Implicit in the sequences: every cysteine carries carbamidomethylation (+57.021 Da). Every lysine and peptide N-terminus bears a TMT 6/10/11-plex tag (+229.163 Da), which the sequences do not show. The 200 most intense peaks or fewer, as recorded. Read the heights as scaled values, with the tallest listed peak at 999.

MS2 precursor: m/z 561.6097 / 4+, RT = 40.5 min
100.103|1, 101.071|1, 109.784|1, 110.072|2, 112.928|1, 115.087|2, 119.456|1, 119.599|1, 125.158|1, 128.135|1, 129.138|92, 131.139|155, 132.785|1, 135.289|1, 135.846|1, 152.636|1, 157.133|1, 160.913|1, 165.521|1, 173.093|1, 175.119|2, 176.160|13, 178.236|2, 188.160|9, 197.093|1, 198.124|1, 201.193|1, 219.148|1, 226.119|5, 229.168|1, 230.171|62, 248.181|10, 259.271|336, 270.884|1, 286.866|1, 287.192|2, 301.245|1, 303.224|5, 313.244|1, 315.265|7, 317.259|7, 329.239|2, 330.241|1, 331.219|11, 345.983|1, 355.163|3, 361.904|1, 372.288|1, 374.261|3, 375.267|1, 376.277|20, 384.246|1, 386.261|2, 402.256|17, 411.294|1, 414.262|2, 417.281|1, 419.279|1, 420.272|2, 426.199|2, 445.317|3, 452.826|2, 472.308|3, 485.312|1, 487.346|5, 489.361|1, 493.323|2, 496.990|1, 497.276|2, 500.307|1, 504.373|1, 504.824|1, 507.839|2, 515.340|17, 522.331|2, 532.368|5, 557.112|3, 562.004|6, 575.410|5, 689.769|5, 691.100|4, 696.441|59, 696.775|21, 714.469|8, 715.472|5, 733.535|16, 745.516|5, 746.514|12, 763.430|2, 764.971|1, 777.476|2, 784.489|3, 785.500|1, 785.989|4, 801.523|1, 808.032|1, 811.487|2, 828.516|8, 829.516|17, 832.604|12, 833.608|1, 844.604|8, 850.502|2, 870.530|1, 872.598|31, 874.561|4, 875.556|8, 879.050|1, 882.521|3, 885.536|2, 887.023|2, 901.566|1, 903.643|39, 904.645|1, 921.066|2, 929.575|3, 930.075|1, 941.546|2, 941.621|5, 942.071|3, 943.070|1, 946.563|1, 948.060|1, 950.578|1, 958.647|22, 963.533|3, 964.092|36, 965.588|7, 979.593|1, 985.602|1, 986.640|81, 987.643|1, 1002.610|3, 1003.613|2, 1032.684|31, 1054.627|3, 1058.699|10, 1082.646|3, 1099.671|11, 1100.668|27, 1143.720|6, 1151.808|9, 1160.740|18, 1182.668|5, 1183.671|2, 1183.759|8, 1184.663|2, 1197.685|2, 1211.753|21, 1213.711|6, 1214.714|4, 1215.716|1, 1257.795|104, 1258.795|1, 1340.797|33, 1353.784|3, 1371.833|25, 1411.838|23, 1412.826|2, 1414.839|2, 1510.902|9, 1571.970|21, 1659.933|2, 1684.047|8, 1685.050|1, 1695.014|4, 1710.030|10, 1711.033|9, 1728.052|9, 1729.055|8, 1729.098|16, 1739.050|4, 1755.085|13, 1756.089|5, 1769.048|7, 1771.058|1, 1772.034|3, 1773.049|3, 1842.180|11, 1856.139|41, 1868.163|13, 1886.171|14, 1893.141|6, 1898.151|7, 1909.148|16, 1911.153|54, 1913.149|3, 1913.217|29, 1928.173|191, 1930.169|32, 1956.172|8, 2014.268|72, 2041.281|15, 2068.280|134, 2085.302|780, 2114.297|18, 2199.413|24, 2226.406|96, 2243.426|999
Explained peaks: [(376.277, "y1"), (733.535, "y2"), (832.604, "y3"), (903.643, "y4"), (1032.684, "y5"), (1160.740, "y6"), (1257.795, "y7"), (1371.833, "y8"), (1729.098, "y9"), (1842.180, "y10"), (1913.217, "y11"), (331.219, "b1"), (402.256, "b2"), (515.340, "b3"), (872.598, "b4"), (986.640, "b5"), (1211.753, "b7"), (1340.797, "b8"), (1411.838, "b9"), (1510.902, "b10"), (1868.163, "b11"), (507.839, "y5-H2O²⁺"), (1143.720, "y6-NH3"), (384.246, "b2-H2O"), (485.312, "b5-NH3²⁺"), (303.224, "a1"), (374.261, "a2"), (487.346, "a3"), (844.604, "a4"), (958.647, "a5"), (1183.759, "a7"), (557.112, "precursor-H2O⁴⁺"), (2243.426, "precursor"), (101.071, "immonium Q"), (230.171, "cleaved tag"), (128.135, "reporter"), (129.138, "reporter"), (131.139, "reporter"), (375.267, "a2 iso1"), (833.608, "y3 iso1"), (904.645, "y4 iso1"), (987.643, "b5 iso1"), (1258.795, "y7 iso1")]
Best candidate: TAIKNPQEAVKK (99%)
Modifications: only the fixed ones
Calculated monoisotopic mass: 2242.4184 Da
Intensity explained: 45%
Cleavages seen: 11 of 11
Organism: Bacillus subtilis
Order not shown by the fragments: none

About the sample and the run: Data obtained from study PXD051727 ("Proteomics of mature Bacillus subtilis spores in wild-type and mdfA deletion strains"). The sample analysed here came from Bacillus subtilis PY79. Conditions of this sample: strain: PY79; material: mature spores; extract: high pH reversed-phase peptide fraction; fraction: 7. The proteins had been digested by trypsin. Instrument | Orbitrap Fusion.